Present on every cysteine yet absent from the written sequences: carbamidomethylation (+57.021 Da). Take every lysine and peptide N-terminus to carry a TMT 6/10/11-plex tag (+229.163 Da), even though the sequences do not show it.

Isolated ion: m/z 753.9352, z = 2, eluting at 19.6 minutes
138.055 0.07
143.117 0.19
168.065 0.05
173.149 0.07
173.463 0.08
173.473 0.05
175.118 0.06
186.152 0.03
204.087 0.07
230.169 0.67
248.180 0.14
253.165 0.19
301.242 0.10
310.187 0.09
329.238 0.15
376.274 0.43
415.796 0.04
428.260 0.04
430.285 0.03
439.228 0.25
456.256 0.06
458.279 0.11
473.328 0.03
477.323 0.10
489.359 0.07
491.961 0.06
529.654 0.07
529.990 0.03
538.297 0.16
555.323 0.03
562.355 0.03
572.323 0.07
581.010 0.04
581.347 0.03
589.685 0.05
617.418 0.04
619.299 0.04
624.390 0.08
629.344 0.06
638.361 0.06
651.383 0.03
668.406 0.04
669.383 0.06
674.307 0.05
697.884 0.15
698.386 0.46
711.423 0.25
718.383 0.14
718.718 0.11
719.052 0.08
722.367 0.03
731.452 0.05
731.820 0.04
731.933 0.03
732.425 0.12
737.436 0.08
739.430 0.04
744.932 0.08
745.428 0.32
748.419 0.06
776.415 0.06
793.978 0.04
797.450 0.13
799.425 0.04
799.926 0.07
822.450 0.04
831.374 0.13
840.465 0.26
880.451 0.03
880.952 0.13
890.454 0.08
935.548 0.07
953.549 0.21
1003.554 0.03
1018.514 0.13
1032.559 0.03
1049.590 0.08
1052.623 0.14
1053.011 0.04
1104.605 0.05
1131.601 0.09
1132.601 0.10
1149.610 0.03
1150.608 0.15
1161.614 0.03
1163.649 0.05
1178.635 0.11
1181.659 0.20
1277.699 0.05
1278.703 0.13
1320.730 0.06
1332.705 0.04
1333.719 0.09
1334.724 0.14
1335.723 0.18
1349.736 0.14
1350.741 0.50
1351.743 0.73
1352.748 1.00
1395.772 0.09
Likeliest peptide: VENGFNQIK (high)
PTMs: only the fixed ones
Theoretical neutral mass: 1505.8608 Da
Precursor error: -3.3 ppm
Intensity explained: 25%
Bond coverage: 8 of 8
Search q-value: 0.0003
Stretches of unproven order: none
Assignments: 376.274 = y1, 489.359 = y2, 617.418 = y3, 731.452 = y4, 935.548 = y6, 1049.590 = y7, 1178.635 = y8, 329.238 = b1, 458.279 = b2, 572.323 = b3, 629.344 = b4, 776.415 = b5, 890.454 = b6, 1018.514 = b7, 1131.601 = b8, 1032.559 = y7-NH3, 1161.614 = y8-NH3, 301.242 = a1, 430.285 = a2, 748.419 = a5, 744.932 = prec-H2O++, 745.428 = prec-NH3++, 230.169 = cleaved tag, 1132.601 = b8 isotope

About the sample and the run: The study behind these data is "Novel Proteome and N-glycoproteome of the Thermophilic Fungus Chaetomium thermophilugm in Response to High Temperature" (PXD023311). Derived from Thermochaetoides thermophila. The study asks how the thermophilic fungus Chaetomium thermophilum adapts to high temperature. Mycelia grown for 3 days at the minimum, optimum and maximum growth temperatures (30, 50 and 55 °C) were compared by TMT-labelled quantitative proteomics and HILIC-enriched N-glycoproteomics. For digestion, trypsin was used. Instrument: Q Exactive Plus, HCD.